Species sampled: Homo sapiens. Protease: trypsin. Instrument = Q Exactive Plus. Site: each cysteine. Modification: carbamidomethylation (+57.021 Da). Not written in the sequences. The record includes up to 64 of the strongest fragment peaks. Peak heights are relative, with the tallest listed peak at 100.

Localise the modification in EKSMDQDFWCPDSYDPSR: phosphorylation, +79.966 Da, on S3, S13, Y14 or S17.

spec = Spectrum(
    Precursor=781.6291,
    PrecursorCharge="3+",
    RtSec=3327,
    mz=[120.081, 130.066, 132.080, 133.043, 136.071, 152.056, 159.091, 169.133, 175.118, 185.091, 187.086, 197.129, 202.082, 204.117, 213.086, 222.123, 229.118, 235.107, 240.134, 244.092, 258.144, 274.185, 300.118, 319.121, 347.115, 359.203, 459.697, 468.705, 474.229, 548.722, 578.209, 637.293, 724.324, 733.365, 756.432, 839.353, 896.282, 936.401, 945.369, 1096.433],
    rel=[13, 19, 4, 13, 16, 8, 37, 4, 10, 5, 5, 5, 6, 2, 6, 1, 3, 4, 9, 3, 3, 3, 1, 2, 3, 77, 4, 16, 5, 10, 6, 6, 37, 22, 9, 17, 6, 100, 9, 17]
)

The modification is located at S3, i.e. EKS[Phospho]MDQDFWCPDSYDPSR. A modification at S3 accounts for y6 at 724.324, y8 at 936.401 and y9 at 1096.433, whereas one at S13 does not. With the modification on S3 there is a fit to y6 at 724.324, y8 at 936.401 and y9 at 1096.433; with it on Y14 there is not. Take y3 at 359.203, y6 at 724.324 and y8 at 936.401: this evidence fits S3 and not S17.

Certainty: 0.99
Labelled peaks: {"175.118": "y1 +R", "359.203": "y3 +PS", "474.229": "y4 +D", "637.293": "y5 +Y", "724.324": "y6 +S", "839.353": "y7 +D", "936.401": "y8 +P", "468.705": "y8^2", "1096.433": "y9 +C", "548.722": "y9^2", "258.144": "b2 +EK", "459.697": "y8-H2O^2", "240.134": "b2-H2O", "896.282": "b7-H2O", "185.091": "int. PS", "213.086": "int. PD", "244.092": "int. DQ", "300.118": "int. PDS", "319.121": "int. WC-CO", "347.115": "int. WC", "578.209": "int. PDSYD", "120.081": "imm. F", "133.043": "imm. C(cam)", "159.091": "imm. W"}